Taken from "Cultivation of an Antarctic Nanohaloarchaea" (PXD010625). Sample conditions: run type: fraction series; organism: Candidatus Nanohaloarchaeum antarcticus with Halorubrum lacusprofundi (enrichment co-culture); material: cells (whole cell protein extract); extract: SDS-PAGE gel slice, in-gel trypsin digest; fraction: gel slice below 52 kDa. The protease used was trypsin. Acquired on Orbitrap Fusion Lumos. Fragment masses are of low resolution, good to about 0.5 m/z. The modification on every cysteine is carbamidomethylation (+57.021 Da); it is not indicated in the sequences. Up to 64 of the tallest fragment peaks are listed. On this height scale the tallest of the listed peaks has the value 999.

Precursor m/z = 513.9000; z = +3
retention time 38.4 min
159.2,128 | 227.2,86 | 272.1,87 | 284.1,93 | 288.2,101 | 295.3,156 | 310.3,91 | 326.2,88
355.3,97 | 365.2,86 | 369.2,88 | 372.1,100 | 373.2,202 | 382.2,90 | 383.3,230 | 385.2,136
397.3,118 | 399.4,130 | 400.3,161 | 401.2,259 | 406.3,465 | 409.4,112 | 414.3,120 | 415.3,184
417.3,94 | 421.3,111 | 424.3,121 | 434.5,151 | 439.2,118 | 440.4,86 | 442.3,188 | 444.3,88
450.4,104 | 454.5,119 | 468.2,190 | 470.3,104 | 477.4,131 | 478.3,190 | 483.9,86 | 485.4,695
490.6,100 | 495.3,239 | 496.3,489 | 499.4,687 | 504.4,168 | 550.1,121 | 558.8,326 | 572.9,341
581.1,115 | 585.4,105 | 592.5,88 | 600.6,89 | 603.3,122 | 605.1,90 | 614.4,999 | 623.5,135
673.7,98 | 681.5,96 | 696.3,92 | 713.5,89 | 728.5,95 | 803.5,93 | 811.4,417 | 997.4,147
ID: RTDAHDDWFTYL
Match confidence: near certain
Lower-ranked matches: none found
Modifications: none
Formula: C70H94N18O22
Calculated mass: 1538.6790 Da
Precursor mass error: -0.5 ppm
Share of listed intensity explained: 36%
Precursor neutral mass: 1538.678 Da
Order not shown by the fragments: R1-D3, Y11-L12
Peak assignments:
- 159.2: imm(W)
- 295.3: y2
- 355.3: b3-H2O
- 373.2: b3
- 406.3: b7 2+
- 444.3: b4
- 499.4: b8 2+
- 572.9: b9 2+
- 581.1: b5
- 614.4: b10-H2O 2+
- 623.5: b10 2+
- 696.3: b6
- 811.4: b7
- 997.4: b8